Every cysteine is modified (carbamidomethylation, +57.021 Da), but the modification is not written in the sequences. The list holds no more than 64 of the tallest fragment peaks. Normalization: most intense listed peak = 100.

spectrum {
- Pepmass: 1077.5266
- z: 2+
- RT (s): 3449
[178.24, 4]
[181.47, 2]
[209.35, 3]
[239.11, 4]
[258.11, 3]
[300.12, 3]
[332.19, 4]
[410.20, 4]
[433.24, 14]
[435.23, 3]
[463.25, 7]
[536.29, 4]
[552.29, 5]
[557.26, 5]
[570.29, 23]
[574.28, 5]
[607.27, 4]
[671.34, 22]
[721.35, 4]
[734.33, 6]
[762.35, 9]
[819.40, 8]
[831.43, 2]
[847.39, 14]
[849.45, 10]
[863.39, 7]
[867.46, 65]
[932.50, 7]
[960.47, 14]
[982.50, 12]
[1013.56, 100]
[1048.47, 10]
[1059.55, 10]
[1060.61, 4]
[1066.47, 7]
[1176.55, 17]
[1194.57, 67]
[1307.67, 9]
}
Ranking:
1) KSTEQSWIPDDPVTHTGQK: 0.99
Elemental formula: C93H144N26O33
Theoretical neutral mass: 2153.0389 Da
Backbone bonds with an ion: 9 of 18
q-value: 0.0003
Neutral mass: 2153.039 Da
Specificity: one end was not made by the enzyme
Interpreted peaks: y3 +GQK at 332.19, y4 +T at 433.24, y5 +H at 570.29, y6 +T at 671.34, y8 +PV at 867.46, y9 +D at 982.50, y11 +PD at 1194.57, y12 +I at 1307.67, b5 at 574.28, b7 +SW at 847.39, b8 +I at 960.47, y5-H2O at 552.29, y8-H2O at 849.45, y11-H2O at 1176.55, b5-NH3 at 557.26, a7 at 819.40, internal TH at 239.11, internal EQ at 258.11, internal PVTH at 435.23

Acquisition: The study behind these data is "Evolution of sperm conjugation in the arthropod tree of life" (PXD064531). Experimental condition: organism: Cuerna striata; material: spermatostyles (pooled from several males); extract: SDS-PAGE gel slice, in-gel tryptic digest; fraction: gel slice 4. The enzyme used for digestion was trypsin. The experiment used Orbitrap Fusion Lumos as its mass spectrometer.